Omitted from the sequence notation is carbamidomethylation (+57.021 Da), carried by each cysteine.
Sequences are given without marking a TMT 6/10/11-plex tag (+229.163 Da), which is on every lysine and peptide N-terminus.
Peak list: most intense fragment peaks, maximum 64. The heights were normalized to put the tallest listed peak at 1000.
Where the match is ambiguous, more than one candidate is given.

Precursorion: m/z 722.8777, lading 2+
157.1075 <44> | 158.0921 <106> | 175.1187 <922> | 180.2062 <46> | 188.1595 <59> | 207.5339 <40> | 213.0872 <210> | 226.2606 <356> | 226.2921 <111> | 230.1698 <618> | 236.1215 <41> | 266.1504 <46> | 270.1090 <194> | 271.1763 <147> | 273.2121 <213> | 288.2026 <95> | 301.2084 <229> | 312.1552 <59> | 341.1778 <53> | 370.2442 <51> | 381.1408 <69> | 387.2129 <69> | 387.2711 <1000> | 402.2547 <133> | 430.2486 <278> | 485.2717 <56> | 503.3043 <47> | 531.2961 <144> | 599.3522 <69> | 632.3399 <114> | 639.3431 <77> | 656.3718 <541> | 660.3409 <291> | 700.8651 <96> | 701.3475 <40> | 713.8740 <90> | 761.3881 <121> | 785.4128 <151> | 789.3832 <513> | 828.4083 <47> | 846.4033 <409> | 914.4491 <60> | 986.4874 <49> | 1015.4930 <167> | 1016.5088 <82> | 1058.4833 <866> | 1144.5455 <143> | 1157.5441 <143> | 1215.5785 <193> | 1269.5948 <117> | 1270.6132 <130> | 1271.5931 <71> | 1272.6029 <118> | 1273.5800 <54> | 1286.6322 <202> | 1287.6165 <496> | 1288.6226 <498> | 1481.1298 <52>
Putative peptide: AETEEGPDVLR (99%)
PTMs: only the fixed ones; Elemental formula: C58[13C]4H102N15[15N]O23; Theoretical neutral mass: 1443.7408 Da; Backbone bonds with an ion: 9 of 10; Protein: Protein transport protein Sec23A (SEC23A, Q15436); Residues: 534-544; Observed mass: 1443.741 Da; Order not fixed by the main ion series: P7-D8
Ions assigned:
y1-H2O 157.1075
y1-NH3 158.0921
y1 175.1187
int(PD) 213.0872
whole tag 230.1698
int(GPD) 270.1090
y2-NH3 271.1763
a1 273.2121
y2 288.2026
b1 301.2084
int(PDV) 312.1552
y3-NH3 370.2442
y3 387.2711
a2 402.2547
b2 430.2486
y4-NH3 485.2717
a3 503.3043
b3 531.2961
y5 599.3522
a4 632.3399
y6-NH3 639.3431
y6 656.3718
b4 660.3409
precursor-H2O^2+ 713.8740
a5 761.3881
y7 785.4128
b5 789.3832
b6 846.4033
y8 914.4491
b8 1058.4833
y10 1144.5455
b9 1157.5441

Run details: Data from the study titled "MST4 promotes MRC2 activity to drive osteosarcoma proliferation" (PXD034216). Species: Homo sapiens. Sample conditions: strain: SaOS-2; material: osteosarcoma cells; tmt mix: MST4 overexpression and empty vector control, three replicates each. Peptides were generated by digestion with trypsin. Which instrument and fragmentation? Orbitrap Fusion and HCD.